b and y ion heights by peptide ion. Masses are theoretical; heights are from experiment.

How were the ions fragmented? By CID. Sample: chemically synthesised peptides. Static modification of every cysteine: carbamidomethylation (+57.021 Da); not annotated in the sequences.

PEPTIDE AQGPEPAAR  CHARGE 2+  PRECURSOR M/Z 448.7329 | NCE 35
[722.347,39] (b8); [697.363,999] (y7); [651.310,10] (b7); [640.341,186] (y6);
[580.273,30] (b6); [543.289,20] (y5); [483.220,54] (b5); [414.246,146] (y4);
[413.214,93] (y8^2); [354.177,2] (b4); [349.185,114] (y7^2); [320.674,58] (y6^2);
[317.193,15] (y3); [272.148,33] (y5^2); [257.124,77] (b3); [246.156,20] (y2);
[207.627,3] (y4^2); [200.103,286] (b2); [175.119,53] (y1)

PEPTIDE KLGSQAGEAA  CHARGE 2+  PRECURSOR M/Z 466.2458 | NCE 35
[842.437,211] (b9); [803.389,23] (y9); [771.400,846] (b8); [690.305,112] (y8);
[642.357,117] (b7); [633.284,90] (y7); [585.336,407] (b6); [546.252,81] (y6);
[514.298,195] (b5); [421.722,999] (b9^2); [418.193,136] (y5); [386.240,289] (b4);
[386.203,289] (b8^2); [347.156,120] (y4); [299.208,41] (b3); [293.171,26] (b6^2);
[290.135,23] (y3); [242.186,59] (b2); [161.092,233] (y2)

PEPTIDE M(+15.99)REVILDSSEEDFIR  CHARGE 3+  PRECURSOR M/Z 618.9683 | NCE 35
[1323.643,1] (y11); [1210.559,1] (y10); [1176.557,2] (b10); [1097.475,31] (y9);
[1047.514,11] (b9); [982.448,33] (y8); [960.482,27] (b8); [895.416,67] (y7);
[873.450,37] (b7); [854.431,6] (y14^2); [840.893,251] (b14^2); [808.384,999] (y6);
[784.351,71] (b13^2); [776.380,8] (y13^2); [758.423,82] (b6); [711.859,13] (y12^2);
[710.817,68] (b12^2); [679.341,169] (y5); [662.325,14] (y11^2); [653.303,76] (b11^2);
[645.339,100] (b5); [605.783,27] (y10^2); [588.782,155] (b10^2); [550.298,90] (y4);
[549.241,48] (y9^2); [532.255,42] (b4); [524.261,51] (b9^2); [491.727,64] (y8^2);
[480.745,83] (b8^2); [448.211,32] (y7^2); [437.229,61] (b7^2); [435.271,53] (y3);
[433.186,12] (b3); [404.695,13] (y6^2); [379.715,51] (b6^2); [340.174,6] (y5^2);
[323.173,13] (b5^2); [304.144,3] (b2); [288.203,49] (y2); [275.653,1] (y4^2);
[266.631,4] (b4^2); [217.097,5] (b3^2); [175.119,6] (y1)

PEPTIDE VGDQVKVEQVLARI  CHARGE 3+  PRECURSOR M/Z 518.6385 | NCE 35
[1154.726,1] (y10); [1082.584,20] (b10); [1055.657,1] (y9); [983.516,86] (b9);
[927.562,19] (y8); [855.457,83] (b8); [828.494,20] (y7); [727.920,530] (y13^2);
[726.414,61] (b7); [699.451,724] (y6); [699.409,724] (y12^2); [641.896,117] (y11^2);
[633.856,80] (b12^2); [627.346,66] (b6); [598.338,122] (b11^2); [577.866,295] (y10^2);
[571.393,315] (y5); [541.796,266] (b10^2); [528.332,261] (y9^2); [499.251,458] (b5);
[492.261,321] (b9^2); [472.324,881] (y4); [464.285,42] (y8^2); [428.232,109] (b8^2);
[414.751,52] (y7^2); [400.183,103] (b4); [359.240,999] (y3); [350.229,435] (y6^2);
[314.177,16] (b6^2); [288.203,75] (y2); [286.200,36] (y5^2); [272.124,62] (b3);
[236.666,39] (y4^2); [180.124,1] (y3^2); [157.097,24] (b2)

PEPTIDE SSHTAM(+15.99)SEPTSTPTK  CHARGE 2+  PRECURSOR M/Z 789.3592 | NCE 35
[1431.606,8] (b14); [1266.588,289] (y12); [1233.505,156] (b12); [1165.541,291] (y11);
[1132.458,54] (b11); [1094.503,295] (y10); [1045.426,34] (b10); [947.468,193] (y9);
[944.378,15] (b9); [860.436,112] (y8); [847.325,293] (b8); [745.843,46] (y14^2);
[731.393,479] (y7); [718.282,95] (b7); [716.306,14] (b14^2); [702.327,999] (y13^2);
[665.783,22] (b13^2); [634.341,30] (y6); [631.250,114] (b6); [617.256,17] (b12^2);
[547.755,18] (y10^2); [533.293,46] (y5); [484.215,80] (b5); [472.693,3] (b9^2);
[446.261,75] (y4); [413.178,121] (b4); [359.645,5] (b7^2); [345.213,215] (y3);
[312.130,61] (b3); [248.160,6] (y2)

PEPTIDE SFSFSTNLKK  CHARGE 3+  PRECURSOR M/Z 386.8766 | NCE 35
[884.415,1] (b8); [837.483,1] (y7); [771.331,1] (b7); [690.414,12] (y6);
[657.288,1] (b6); [603.382,3] (y5); [556.240,1] (b5); [536.295,30] (y9^2);
[506.759,3] (b9^2); [502.335,41] (y4); [469.208,1] (b4); [462.761,999] (y8^2);
[419.245,29] (y7^2); [345.711,16] (y6^2); [322.140,10] (b3); [302.195,3] (y5^2);
[275.208,1] (y2); [251.671,2] (y4^2); [235.108,135] (b2); [194.650,1] (y3^2);
[147.113,3] (y1); [138.108,1] (y2^2)

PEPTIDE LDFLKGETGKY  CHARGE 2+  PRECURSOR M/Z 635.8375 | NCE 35
[1157.584,19] (y10); [1089.594,124] (b10); [1042.557,107] (y9); [961.499,224] (b9);
[904.477,137] (b8); [895.488,169] (y8); [803.430,235] (b7); [782.404,417] (y7);
[674.387,27] (b6); [654.309,439] (y6); [617.366,168] (b5); [597.288,37] (y5);
[579.295,264] (y10^2); [545.301,226] (b10^2); [521.782,999] (y9^2); [489.271,145] (b4);
[481.253,4] (b9^2); [468.245,185] (y4); [448.248,16] (y8^2); [402.219,3] (b7^2);
[391.706,48] (y7^2); [376.187,399] (b3); [367.198,57] (y3); [327.658,1] (y6^2);
[310.176,48] (y2); [309.186,5] (b5^2); [299.148,3] (y5^2); [229.118,84] (b2);
[182.081,16] (y1)

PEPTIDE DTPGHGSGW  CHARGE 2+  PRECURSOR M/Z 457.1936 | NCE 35
[798.353,1] (y8); [709.290,33] (b8); [697.305,523] (y7); [652.269,22] (b7);
[600.253,20] (y6); [565.237,3] (b6); [543.231,3] (y5); [508.215,7] (b5);
[406.172,12] (y4); [399.680,29] (y8^2); [371.156,2] (b4); [355.149,2] (b8^2);
[349.156,999] (y7^2); [349.151,999] (y3); [314.135,1] (b3); [300.630,1] (y6^2);
[283.122,1] (b6^2); [272.119,1] (y5^2); [262.119,36] (y2); [217.082,174] (b2);
[205.097,33] (y1)

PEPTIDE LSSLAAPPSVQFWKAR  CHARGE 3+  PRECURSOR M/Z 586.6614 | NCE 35
[1286.700,1] (y11); [1215.663,2] (y10); [1118.611,1] (y9); [934.526,1] (y7);
[923.520,1] (b10); [835.457,3] (y6); [822.946,125] (y15^2); [792.433,15] (b15^2);
[779.430,800] (y14^2); [756.914,27] (b14^2); [737.419,39] (b8); [735.914,180] (y13^2);
[707.399,16] (y5); [679.372,999] (y12^2); [643.854,924] (y11^2); [640.366,12] (b7);
[608.335,985] (y10^2); [560.330,48] (y4); [543.314,178] (b6); [511.283,12] (y8^2);
[472.277,118] (b5); [418.232,11] (y6^2); [401.239,61] (b4); [374.251,15] (y3);
[354.203,8] (y5^2); [288.155,32] (b3); [246.156,7] (y2); [201.123,61] (b2);
[175.119,3] (y1)